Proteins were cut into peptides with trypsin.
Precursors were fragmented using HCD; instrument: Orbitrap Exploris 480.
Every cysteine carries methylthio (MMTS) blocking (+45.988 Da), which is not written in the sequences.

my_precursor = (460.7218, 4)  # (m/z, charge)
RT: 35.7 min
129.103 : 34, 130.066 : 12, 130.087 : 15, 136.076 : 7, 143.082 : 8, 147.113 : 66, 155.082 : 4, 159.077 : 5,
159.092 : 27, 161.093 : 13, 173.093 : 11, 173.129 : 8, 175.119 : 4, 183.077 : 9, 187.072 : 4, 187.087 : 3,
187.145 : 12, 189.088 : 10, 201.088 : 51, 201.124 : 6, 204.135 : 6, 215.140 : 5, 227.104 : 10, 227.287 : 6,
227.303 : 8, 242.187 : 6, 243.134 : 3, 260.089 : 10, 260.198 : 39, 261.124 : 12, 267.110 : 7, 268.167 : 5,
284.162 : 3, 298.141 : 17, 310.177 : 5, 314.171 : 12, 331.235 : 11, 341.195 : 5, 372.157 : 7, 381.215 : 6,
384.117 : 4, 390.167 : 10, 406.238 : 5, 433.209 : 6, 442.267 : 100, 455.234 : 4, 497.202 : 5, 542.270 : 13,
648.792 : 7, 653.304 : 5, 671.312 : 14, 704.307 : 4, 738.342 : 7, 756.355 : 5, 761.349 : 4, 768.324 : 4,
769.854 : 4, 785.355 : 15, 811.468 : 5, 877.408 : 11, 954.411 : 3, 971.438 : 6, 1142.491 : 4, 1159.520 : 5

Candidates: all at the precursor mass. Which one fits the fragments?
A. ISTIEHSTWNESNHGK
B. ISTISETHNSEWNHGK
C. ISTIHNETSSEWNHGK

The answer is A, ISTIEHSTWNESNHGK. b and y ions that find a matching peak: 12 for A, 7 for B and 6 for C.

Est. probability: 0.99
Ion assignments: [(129.103, "y1-H2O+"), (130.087, "y1-NH3+"), (147.113, "y1+"), (159.092, "Imm-W"), (173.129, "a2+"), (201.124, "b2+"), (204.135, "y2+"), (284.162, "b3-H2O+"), (341.195, "y3+"), (455.234, "y4+"), (542.270, "y5+"), (648.792, "y11++"), (653.304, "y6-H2O+"), (671.312, "y6+"), (704.307, "y12-H2O++"), (768.324, "y7-NH3+"), (769.854, "y13++"), (785.355, "y7+"), (954.411, "y8-NH3+"), (971.438, "y8+"), (1142.491, "y10-NH3+"), (1159.520, "y10+")]